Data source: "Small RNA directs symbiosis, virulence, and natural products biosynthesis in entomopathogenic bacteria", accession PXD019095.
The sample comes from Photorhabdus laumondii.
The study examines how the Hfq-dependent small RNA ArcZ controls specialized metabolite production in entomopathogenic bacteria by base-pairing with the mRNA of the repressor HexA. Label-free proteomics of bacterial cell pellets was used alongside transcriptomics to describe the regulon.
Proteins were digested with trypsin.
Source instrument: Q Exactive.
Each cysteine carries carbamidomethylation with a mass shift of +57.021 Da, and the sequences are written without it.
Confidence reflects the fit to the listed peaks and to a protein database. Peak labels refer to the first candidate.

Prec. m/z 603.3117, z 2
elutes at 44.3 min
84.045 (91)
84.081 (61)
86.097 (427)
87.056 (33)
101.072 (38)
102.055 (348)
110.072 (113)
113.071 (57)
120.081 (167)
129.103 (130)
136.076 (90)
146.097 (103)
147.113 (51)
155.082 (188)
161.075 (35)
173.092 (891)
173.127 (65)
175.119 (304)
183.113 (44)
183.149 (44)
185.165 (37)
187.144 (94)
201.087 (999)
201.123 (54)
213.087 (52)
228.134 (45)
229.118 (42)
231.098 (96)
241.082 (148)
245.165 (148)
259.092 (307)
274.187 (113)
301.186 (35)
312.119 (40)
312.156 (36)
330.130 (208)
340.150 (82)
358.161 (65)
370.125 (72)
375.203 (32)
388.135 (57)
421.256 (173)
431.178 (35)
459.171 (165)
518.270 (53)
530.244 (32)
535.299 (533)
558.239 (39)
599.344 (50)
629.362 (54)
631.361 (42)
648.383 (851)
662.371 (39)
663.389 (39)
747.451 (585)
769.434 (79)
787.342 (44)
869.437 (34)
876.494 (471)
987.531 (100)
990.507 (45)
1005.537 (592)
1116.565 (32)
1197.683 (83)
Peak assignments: 175.119 [y1]; 274.187 [y2]; 421.256 [y3]; 535.299 [y4]; 648.383 [y5]; 747.451 [y6]; 876.494 [y7]; 1005.537 [y8]; 201.087 [b2]; 330.130 [b3]; 459.171 [b4]; 558.239 [b5]; 518.270 [y4-NH3]; 631.361 [y5-NH3]; 987.531 [y8-H2O]; 1116.565 [y9-H2O]; 312.119 [b3-H2O]; 173.092 [a2]; 431.178 [a4]; 530.244 [a5]; 201.123 [internal-EV-CO]; 228.134 [internal-LN]; 229.118 [internal-EV]; 231.098 [internal-EE-CO]; 241.082 [internal-EE-H2O]; 259.092 [internal-EE]; 340.150 [internal-EEV-H2O]; 358.161 [internal-EEV]; 370.125 [internal-EEE-H2O]; 375.203 [internal-LNF]; 388.135 [internal-EEE]; 84.045 [immonium E-H2O]; 86.097 [immonium L/I]; 87.056 [immonium N]; 102.055 [immonium E]; 120.081 [immonium F]
Likeliest peptide: AEEEVLNFVR (firm)
Modifications: none | Calculated mass: 1204.6088 Da | Precursor error: +0.0 ppm | Intensity explained: 82% | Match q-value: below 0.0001 | Organism: Photorhabdus laumondii | Neutral mass: 1204.609 Da | Order not fixed by the main ion series: A1-E2